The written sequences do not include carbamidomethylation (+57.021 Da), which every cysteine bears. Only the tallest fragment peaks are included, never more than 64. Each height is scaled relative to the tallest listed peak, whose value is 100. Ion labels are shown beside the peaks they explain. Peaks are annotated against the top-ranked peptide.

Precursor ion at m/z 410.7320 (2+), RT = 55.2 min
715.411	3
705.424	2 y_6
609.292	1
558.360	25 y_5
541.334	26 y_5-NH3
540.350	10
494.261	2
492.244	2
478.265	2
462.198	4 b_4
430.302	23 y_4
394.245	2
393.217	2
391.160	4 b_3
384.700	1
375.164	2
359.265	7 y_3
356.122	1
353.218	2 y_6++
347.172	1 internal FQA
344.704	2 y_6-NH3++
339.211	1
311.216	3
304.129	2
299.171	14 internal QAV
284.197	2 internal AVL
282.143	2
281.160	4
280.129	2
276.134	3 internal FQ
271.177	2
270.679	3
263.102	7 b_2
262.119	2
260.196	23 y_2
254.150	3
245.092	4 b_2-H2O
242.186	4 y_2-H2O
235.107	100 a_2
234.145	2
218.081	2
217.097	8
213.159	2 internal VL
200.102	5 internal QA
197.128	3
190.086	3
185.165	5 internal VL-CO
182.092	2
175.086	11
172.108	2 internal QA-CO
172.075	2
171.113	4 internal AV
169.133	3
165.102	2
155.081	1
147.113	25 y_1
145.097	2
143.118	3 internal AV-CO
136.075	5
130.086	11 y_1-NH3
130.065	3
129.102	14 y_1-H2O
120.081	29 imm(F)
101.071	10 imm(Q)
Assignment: DFQAVLK
Probability: 0.99
Other possibilities: none
Mods: none
Chemical formula: C38H61N9O11
Precursor error: +0.5 ppm
Explained intensity: 79%
Bond coverage: 6 of 6
Protein's organism: Marchantia polymorpha
Neutral mass: 819.449 Da
Order taken from the database: none

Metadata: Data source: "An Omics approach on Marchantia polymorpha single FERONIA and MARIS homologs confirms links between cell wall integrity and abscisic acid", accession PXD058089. Sample: Marchantia polymorpha. The sample: run type: fraction series; material: thallus with rhizoids; pooled conditions: Tak-1, Tak-2, Mpfer-1, Mpmri-1; extract: strong cation exchange fractionation; fraction: SCX fraction 5. The enzyme used for digestion was trypsin. Fragmentation was carried out by HCD, with Q Exactive Plus as the instrument.